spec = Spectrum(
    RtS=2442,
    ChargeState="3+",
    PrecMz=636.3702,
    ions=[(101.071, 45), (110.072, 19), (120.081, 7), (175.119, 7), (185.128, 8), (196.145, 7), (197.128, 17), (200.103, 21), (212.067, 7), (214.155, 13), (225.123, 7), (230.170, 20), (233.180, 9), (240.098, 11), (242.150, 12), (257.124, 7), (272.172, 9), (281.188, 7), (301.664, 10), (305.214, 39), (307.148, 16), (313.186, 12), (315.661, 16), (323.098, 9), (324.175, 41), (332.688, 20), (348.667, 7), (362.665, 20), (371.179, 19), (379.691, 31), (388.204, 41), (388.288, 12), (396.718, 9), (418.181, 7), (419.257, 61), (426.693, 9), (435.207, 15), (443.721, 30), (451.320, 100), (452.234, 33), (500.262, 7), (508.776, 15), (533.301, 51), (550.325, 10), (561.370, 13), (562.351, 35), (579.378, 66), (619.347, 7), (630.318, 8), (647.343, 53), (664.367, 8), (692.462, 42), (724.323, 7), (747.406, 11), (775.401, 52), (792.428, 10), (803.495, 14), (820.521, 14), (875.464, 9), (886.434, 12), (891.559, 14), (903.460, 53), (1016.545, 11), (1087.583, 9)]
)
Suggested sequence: (tmtpro)-NNNQQLAQLQK(tmtpro)
Chance of being right: 0.99
Modified residues: a TMTpro tag on the N-terminus and a TMTpro tag on K11; Formula: C69[13C]14H141N21[15N]4O25; Intensity explained: 60%; Species: Homo sapiens; Measured neutral mass: 1906.089 Da; Order not shown by the fragments: none
Interpreted peaks: {"101.071": "immonium Q", "185.128": "internal LA", "200.103": "internal AQ", "214.155": "internal QL-28", "242.150": "internal QL", "257.124": "internal QQ", "305.214": "intact tag", "313.186": "internal QLA", "419.257": "b1", "451.320": "y1", "533.301": "b2", "561.370": "y2-18", "562.351": "y2-17", "579.378": "y2", "619.347": "a3", "630.318": "b3-17", "647.343": "b3", "692.462": "y3", "747.406": "a4", "775.401": "b4", "803.495": "y4-17", "820.521": "y4", "875.464": "a5", "886.434": "b5-17", "891.559": "y5", "903.460": "b5", "1016.545": "b6", "1087.583": "b7"}

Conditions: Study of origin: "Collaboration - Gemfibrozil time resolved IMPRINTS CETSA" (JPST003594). This one is from Homo sapiens. PC3 cells treated with gemfibrozil or DMSO, heat-challenged at several temperatures, soluble proteins digested, TMT16 labelled and pooled per temperature, fractionated offline, analysed on a Q Exactive. Experimental condition: strain: PC3; fraction: 12. The protease here was trypsin. The fragmentation method was HCD, and the measurements were made on Q Exactive.